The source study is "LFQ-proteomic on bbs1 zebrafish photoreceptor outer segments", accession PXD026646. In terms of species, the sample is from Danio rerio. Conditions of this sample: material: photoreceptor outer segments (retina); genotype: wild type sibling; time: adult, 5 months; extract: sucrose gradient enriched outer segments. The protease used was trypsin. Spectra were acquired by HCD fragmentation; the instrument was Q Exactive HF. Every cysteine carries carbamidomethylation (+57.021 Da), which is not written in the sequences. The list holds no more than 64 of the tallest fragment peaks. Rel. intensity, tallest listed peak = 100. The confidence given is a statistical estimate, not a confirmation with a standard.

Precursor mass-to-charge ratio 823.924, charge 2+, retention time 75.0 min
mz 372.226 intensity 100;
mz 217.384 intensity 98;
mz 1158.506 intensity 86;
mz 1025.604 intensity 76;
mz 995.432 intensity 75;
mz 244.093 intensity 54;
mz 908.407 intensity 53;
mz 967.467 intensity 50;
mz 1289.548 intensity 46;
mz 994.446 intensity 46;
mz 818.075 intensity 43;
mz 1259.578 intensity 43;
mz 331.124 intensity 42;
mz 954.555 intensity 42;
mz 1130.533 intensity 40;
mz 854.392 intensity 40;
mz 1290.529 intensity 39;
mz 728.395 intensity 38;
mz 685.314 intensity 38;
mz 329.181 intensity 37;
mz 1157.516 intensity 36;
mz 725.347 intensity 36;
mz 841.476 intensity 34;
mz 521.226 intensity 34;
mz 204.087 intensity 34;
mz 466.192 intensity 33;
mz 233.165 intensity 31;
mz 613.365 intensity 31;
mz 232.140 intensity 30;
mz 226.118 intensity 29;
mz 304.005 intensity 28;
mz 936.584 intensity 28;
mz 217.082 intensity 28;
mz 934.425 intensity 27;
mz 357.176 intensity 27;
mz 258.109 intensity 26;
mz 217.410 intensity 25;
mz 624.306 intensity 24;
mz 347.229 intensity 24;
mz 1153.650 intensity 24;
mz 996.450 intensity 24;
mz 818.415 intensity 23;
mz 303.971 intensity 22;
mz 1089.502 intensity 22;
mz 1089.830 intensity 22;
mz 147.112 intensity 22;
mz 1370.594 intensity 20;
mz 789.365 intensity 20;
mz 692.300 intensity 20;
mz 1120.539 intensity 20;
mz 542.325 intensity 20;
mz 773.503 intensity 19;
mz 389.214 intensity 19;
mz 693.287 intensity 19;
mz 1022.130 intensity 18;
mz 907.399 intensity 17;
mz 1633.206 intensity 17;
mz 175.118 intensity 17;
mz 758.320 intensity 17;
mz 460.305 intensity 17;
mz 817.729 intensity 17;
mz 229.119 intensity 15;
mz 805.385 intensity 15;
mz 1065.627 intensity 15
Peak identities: y1 at 147.112 | b2 at 217.082 | int. DAG at 244.093 | b3 at 331.124 | int. LDAG at 357.176 | y3 at 372.226 | y5 at 542.325 | y6 at 613.365 | b6 at 693.287 | y7 at 728.395 | y8 at 841.476 | y9 at 954.555 | y10 at 1025.604 | y11 at 1153.650
Candidates:
- SENYQALLDAGLPQK - near certain
PTMs: none; Elemental formula: C72H115N19O25; Calculated monoisotopic mass: 1645.8312 Da; Neutral mass: 1645.833 Da; Residues the ladder does not order: S1-E2, G11-L12, P13-Q14
Likely interfering peptide: LFQEYLETANEYK, charge 2, m/z 824.40; its peaks: y6 at 725.347 | y7 at 854.392 | y8 at 967.467 | y9 at 1130.533 | y10 at 1259.578